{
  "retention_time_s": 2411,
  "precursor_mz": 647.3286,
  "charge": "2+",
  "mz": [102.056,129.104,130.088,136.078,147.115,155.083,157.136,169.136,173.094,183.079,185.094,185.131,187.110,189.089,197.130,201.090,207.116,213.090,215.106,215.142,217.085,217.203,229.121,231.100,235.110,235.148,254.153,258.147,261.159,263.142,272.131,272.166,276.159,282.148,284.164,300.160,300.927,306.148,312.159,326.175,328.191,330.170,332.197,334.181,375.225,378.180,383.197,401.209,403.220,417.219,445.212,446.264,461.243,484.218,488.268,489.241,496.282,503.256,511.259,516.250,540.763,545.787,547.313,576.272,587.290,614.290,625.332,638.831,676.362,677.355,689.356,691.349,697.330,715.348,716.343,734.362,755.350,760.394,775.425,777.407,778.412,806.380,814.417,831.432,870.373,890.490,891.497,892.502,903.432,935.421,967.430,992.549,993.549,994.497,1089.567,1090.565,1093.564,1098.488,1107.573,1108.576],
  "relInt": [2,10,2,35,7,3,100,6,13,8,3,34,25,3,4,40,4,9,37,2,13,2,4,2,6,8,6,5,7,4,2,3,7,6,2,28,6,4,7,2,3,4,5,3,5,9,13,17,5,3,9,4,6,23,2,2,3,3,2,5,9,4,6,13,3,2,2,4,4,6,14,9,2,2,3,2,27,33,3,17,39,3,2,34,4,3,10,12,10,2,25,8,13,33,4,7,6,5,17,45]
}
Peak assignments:
* 102.056 = a1
* 129.104 = y1-H2O
* 130.088 = y1-NH3
* 136.078 = imm(Y)
* 147.115 = y1
* 173.094 = a2
* 183.079 = b2-H2O
* 201.090 = b2
* 261.159 = y2
* 272.166 = a3
* 282.148 = b3-H2O
* 300.160 = b3
* 306.148 = int(YAA)
* 332.197 = y3
* 334.181 = int(AVY)
* 445.212 = b4-H2O
* 461.243 = y4
* 489.241 = y9-NH3²⁺
* 516.250 = b5-H2O
* 576.272 = y5
* 587.290 = b6-H2O
* 689.356 = y6
* 760.394 = y7
* 831.432 = y8
* 994.497 = y9
* 1093.564 = y10
Match: EAVYAAIDEANK, high, 99%
Modifications: none
Precursor error: +13.7 ppm
Explained intensity: 31%
Bonds covered: 10 of 11
Measured neutral mass: 1292.643 Da
Order taken from the database: E1-A2
Likely co-fragmented peptide: AIDTITETAVEK, charge 2, m/z 645.85; its peaks: b2 185.131, y2 276.159, b4 401.209, y4 446.264, y5 547.313, y6 676.362, y7 777.407, y8 890.490

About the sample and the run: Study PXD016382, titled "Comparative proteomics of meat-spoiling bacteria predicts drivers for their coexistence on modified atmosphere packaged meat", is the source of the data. Recorded for this sample: material: bacterial cells; medium: meat simulation medium; time: exponential growth phase. The protease used was trypsin. Recorded with HCD fragmentation (instrument: Q Exactive HF-X).